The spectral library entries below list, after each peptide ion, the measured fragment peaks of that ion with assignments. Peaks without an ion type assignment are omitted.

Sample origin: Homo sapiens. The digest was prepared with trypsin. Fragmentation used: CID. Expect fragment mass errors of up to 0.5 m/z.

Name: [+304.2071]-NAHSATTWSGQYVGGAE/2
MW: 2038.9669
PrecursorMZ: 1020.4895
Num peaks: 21
595.28 6 y6+
627.35 13 b3+
714.39 8 b4+
723.35 18 y7+
785.41 9 b5+
804.87 23 b12++
854.91 100 b13++
867.36 7 y9+
868.39 9 b6-H2O+
886.42 10 b6+
911.90 39 b15++
947.46 69 b16++
969.48 9 b7-H2O+
987.49 8 b7+
1155.56 11 b8-H2O+
1156.58 14 b8-NH3+
1173.59 11 b8+
1242.58 7 b9-H2O+
1243.61 8 b9-NH3+
1260.63 7 b9+
1445.74 7 b11+
Conf.: almost certain

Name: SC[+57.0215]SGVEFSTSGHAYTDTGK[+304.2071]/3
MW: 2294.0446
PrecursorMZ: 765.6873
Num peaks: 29
248.07 10 b2+
451.33 22 y1+
463.17 9 a5+
473.18 12 b5-H2O+
491.18 22 b5+
508.34 73 y2+
509.31 10 y2+ iso1
602.23 10 b6-H2O+
609.37 43 y3+
610.35 9 y3+ iso1
620.26 13 b6+
627.33 14 y9++
670.80 16 y10++
721.29 28 y11++
724.43 36 y4+
725.45 10 y4+ iso1
735.75 19 b14++
786.37 9 b15++
825.45 53 y5+
826.45 13 y5+ iso1
838.37 59 y13++
843.81 19 b16++
894.35 49 b17++
902.90 99 y14++
952.37 13 y15++
980.95 39 y16++
988.51 14 y6+
1024.47 100 y17++
1059.67 9 y7+
Conf.: almost certain

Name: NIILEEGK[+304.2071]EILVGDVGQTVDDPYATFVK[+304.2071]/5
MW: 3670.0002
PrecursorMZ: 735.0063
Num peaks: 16
451.33 77 y1+
452.26 11 y1+ iso1
550.36 100 y2+
551.34 32 y2+ iso1
665.85 12 b9++
680.33 10 y9++ or y3-NH3+
697.43 14 y3+
698.34 5 y3+ iso1
722.39 25 b10++
778.93 16 b11++
828.93 30 b12++
914.46 15 b14++
964.53 9 b15++
980.38 11 y15++
992.48 12 b16++
1008.53 5 y16++
Conf.: almost certain